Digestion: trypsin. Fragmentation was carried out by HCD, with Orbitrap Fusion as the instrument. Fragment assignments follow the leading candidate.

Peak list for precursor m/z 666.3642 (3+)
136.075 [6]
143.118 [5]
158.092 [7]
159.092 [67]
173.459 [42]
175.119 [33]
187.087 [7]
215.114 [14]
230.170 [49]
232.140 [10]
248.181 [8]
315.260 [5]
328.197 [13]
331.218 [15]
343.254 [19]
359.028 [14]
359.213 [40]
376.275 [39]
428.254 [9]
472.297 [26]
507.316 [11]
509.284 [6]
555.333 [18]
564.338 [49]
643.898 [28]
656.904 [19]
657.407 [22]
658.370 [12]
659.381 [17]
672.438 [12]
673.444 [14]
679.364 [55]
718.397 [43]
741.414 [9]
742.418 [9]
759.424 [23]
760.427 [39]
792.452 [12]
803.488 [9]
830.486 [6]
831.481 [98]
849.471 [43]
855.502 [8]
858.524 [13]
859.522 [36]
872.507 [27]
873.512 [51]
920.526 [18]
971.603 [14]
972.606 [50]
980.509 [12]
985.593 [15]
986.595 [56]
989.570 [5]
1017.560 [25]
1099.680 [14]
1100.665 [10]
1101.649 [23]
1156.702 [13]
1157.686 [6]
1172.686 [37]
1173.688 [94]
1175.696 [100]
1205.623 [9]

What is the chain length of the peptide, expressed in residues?
Its length is 13 residues.

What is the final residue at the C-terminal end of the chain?
K, lysine.

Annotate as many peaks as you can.
136.075 Imm-Y; 159.092 Imm-W; 230.170 intact tag; 315.260 a(1); 343.254 b(1); 376.275 y(1); 507.316 y(2); 555.333 b(3); 564.338 y(3); 679.364 y(4); 718.397 b(4); 792.452 y(5); 803.488 a(5); 831.481 b(5); 849.471 y(6); 980.509 y(7); 989.570 a(6); 1017.560 b(6); 1205.623 b(8)

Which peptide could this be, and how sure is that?
[TMT6plex]-IPDYLWMGLDGMK[TMT6plex] (probable)
Further peaks fit a co-eluting peptide: [TMT6plex]-ELWTILLGR (2+), giving 175.119 y(1); 232.140 y(2); 472.297 b(2); 672.438 y(6); 759.424 b(4); 858.524 y(7); 872.507 b(5); 971.603 y(8); 985.593 b(6)